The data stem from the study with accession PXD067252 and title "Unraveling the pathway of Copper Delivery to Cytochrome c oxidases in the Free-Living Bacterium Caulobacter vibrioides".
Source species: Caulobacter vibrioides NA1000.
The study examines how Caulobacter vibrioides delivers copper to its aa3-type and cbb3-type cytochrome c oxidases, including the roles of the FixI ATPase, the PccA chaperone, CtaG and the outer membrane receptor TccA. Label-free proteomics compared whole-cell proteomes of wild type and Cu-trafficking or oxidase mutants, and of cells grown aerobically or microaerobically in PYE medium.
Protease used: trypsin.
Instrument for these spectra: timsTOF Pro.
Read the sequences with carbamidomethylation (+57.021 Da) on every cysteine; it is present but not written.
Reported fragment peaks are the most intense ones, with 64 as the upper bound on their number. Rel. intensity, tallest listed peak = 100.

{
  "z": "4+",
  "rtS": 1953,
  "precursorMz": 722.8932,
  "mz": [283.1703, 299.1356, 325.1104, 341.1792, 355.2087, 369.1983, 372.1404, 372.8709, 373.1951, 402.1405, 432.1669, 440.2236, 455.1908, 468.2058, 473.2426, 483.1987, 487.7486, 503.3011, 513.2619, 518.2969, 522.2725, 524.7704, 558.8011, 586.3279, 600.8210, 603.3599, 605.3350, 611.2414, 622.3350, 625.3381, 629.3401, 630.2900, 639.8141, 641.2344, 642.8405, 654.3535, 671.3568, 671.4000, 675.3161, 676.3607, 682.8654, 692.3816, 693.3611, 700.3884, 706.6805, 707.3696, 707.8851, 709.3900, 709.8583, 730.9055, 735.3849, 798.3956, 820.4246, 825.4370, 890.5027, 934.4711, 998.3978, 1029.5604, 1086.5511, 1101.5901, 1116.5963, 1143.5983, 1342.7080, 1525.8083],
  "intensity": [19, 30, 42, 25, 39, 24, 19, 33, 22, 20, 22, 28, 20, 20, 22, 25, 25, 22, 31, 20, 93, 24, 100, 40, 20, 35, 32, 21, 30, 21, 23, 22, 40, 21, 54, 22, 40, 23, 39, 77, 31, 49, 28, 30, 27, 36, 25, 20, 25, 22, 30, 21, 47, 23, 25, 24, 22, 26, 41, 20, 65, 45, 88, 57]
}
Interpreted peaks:
  369.20 y3
  605.34 y5
  676.36 y6
  890.50 y8
  1116.60 y10
  558.80 y10²⁺
  372.87 y10³⁺
  642.84 y12²⁺
  671.36 y13²⁺
  1525.81 y15
Best hit: AKTPAAAPTATDPVAIAGPAPETIAVHGHR (prob. 90%)
Calculated mass: 2887.5304 Da | Error: +4.6 ppm | Matched intensity: 24% | Cleavages seen: 8 of 29 | Protein: Zinc-finger domain protein (CCNA_00189, A0A0H3C5C9)